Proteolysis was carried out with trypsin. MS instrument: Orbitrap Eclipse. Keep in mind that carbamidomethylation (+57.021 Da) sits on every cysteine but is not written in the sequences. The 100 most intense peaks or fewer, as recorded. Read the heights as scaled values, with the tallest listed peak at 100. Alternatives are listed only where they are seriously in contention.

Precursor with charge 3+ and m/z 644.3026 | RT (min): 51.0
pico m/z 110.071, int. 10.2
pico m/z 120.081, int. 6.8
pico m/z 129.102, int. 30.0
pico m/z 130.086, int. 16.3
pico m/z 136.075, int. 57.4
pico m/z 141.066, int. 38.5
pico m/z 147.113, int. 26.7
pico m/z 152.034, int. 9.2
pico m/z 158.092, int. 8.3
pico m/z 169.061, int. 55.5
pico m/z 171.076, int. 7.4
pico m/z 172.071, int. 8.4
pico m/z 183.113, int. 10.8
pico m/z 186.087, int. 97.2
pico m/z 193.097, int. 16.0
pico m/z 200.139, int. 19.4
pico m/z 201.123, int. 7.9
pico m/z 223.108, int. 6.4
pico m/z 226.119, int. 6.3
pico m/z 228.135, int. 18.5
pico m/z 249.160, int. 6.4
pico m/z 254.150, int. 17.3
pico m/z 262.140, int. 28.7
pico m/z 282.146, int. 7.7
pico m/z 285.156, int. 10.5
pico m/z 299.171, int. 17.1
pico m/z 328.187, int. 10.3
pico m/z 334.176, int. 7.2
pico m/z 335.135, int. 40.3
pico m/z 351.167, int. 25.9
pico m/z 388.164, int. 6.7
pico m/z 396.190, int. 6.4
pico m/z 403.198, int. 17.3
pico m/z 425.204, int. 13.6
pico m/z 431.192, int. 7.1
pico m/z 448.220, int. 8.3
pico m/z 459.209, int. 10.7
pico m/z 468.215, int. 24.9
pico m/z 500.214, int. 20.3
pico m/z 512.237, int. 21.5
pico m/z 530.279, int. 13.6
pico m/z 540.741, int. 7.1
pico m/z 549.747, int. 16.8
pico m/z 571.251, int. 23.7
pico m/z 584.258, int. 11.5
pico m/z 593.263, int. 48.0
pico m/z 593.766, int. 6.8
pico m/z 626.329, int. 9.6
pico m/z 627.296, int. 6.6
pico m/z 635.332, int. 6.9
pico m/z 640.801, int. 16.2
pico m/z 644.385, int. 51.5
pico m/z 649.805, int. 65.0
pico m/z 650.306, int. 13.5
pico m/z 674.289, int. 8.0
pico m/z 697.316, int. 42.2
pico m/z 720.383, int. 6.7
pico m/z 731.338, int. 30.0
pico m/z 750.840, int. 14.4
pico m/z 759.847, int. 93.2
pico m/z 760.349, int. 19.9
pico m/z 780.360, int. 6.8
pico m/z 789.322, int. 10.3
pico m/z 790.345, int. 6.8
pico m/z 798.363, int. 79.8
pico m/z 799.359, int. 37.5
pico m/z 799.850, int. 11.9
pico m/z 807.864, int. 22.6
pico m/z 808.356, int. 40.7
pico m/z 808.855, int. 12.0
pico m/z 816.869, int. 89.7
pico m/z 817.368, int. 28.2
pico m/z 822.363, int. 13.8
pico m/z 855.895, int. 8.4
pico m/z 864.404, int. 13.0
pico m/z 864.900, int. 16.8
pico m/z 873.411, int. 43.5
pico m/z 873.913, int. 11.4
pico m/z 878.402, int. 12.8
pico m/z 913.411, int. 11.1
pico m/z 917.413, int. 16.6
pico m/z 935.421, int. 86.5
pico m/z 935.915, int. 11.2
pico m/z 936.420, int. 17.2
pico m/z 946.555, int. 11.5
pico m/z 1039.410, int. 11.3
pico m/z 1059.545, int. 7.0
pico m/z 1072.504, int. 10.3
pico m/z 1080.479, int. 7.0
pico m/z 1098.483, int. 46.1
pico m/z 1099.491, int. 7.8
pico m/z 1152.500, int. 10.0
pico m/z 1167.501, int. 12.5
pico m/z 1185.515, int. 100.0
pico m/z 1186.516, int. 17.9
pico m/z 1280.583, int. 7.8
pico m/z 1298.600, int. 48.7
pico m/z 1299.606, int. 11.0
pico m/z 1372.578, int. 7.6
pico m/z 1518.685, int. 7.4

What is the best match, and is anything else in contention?
ANLNGYLSYHTGQSYDK (99%)

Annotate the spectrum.
110.071 H immonium, 129.102 y(1)-H2O, 130.086 y(1)-NH3, 136.075 Y immonium, 147.113 y(1), 158.092 a(2), 169.061 b(2)-NH3, 172.071 internal NG, 183.113 internal LS-H2O, 186.087 b(2), 200.139 internal NL-CO, 201.123 internal LS, 228.135 internal NL, 262.140 y(2), 282.146 b(3)-NH3, 285.156 internal LNG, 299.171 b(3), 334.176 internal GYL, 335.135 internal NGY, 388.164 internal SYH, 396.190 b(4)-NH3, 425.204 y(3), 448.220 internal LNGY, 459.209 y(8)-H2O++, 468.215 y(8)++, 512.237 y(4), 540.741 y(9)-H2O++, 549.747 y(9)++, 584.258 y(10)-H2O++, 593.263 y(10)++, 593.766 y(10)++ isotope, 640.801 y(11)-H2O++, 649.805 y(11)++, 650.306 y(11)++ isotope, 697.316 y(6), 731.338 y(12)++, 750.840 y(13)-H2O++, 759.847 y(13)++, 760.349 y(13)++ isotope, 780.360 y(7)-H2O, 798.363 y(7), 799.359 y(7) isotope, 807.864 y(14)-H2O++, 808.356 y(14)-NH3++, 808.855 y(14)-NH3++ isotope, 816.869 y(14)++, 817.368 y(14)++ isotope, 864.404 y(15)-H2O++, 864.900 y(15)-NH3++, 873.411 y(15)++, 873.913 y(15)++ isotope, 917.413 y(8)-H2O, 935.421 y(8), 936.420 y(8) isotope, 1080.479 y(9)-H2O, 1098.483 y(9), 1099.491 y(9) isotope, 1167.501 y(10)-H2O, 1185.515 y(10), 1186.516 y(10) isotope, 1280.583 y(11)-H2O, 1298.600 y(11), 1299.606 y(11) isotope, 1518.685 y(13)

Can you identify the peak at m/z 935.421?
For m/z 935.421, the assignment is y(8): the last 8 residues (HTGQSYDK), charge 1+.

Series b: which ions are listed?
b2 and b3.

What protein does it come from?
ATP-dependent Clp protease proteolytic subunit (KIW84_064407, A0A9D5AB12, Pisum sativum), residues 261 to 277.